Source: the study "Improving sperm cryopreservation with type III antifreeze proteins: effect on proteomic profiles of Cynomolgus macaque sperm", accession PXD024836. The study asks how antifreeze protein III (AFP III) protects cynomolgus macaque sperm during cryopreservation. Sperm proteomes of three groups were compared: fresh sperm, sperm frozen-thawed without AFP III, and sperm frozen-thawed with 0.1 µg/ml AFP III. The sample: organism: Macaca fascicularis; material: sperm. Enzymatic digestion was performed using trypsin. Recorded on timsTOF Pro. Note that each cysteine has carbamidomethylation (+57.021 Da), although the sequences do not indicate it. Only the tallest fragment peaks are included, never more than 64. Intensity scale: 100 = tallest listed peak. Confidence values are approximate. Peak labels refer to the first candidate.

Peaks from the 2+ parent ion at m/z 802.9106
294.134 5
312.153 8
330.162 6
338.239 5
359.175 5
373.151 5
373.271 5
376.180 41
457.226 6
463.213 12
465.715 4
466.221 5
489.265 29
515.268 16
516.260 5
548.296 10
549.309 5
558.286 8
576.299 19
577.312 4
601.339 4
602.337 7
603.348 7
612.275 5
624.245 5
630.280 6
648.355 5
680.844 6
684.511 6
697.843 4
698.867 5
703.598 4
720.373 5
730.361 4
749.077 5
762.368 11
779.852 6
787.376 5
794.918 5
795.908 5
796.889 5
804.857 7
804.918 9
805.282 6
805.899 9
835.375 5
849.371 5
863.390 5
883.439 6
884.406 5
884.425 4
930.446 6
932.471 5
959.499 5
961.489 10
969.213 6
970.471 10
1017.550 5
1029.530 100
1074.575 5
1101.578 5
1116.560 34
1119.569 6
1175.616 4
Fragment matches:
ion	m/z
internal ELS-H2O	312.153
internal ELS	330.162
b3+	376.180
b4+	489.265
y9++	515.268
b5-H2O+	558.286
b5+	576.299
y5+	602.337
y13-H2O++	720.373
b7+	730.361
y6+	762.368
y8+	932.471
y9+	1029.530
b10+	1116.560
Match: FVELSPGLCLQDVK [high, 90%]
Calculated mass: 1603.8280 Da
Error: -13.3 ppm
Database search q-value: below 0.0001
Precursor neutral mass: 1603.807 Da